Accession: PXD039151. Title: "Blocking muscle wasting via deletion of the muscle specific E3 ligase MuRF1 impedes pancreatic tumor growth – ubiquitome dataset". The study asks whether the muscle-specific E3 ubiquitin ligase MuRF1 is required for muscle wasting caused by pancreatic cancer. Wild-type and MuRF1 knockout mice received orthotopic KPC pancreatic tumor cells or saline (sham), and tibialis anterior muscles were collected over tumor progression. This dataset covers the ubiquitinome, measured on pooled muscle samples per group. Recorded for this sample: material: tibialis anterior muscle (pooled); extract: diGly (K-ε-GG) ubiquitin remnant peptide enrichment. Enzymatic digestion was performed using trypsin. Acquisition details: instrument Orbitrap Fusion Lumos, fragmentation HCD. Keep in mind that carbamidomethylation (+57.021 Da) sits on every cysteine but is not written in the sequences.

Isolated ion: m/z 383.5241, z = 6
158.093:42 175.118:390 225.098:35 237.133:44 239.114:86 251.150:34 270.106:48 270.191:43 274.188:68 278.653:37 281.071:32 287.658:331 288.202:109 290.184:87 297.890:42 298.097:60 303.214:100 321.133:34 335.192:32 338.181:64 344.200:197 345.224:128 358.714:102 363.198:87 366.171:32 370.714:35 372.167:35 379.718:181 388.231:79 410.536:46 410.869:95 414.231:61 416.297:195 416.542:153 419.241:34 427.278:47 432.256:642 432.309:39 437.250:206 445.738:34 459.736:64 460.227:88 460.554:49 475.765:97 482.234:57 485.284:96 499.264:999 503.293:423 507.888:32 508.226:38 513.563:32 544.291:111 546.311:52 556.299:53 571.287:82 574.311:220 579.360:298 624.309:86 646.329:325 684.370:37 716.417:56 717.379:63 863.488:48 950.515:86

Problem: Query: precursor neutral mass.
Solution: 2295.101 Da [(m/z − 1.00728) × 6].

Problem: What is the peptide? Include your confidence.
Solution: HTVVHLACMCHSFHYIKR 99%

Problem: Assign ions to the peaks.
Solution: 158.093: y1-NH3, 175.118: y1, 225.098: HS internal, 237.133: VH internal, 239.114: b2, 251.150: HL internal, 278.653: b5-H2O++, 287.658: b5++, 290.184: y4++, 298.097: CH internal, 303.214: y2, 335.192: b6-H2O++, 338.181: b3, 344.200: b6++, 358.714: y5++, 363.198: y8+++, 370.714: b7-H2O++, 372.167: HSF internal, 379.718: b7++, 416.297: y3, 416.542: y9+++, 419.241: b4-H2O, 437.250: b4, 459.736: b8++, 460.227: y10+++, 475.765: y7++, 513.563: y11+++, 544.291: y8++, 546.311: a5, 556.299: b5-H2O, 574.311: b5, 579.360: y4, 624.309: y9++, 716.417: y5, 863.488: y6, 950.515: y7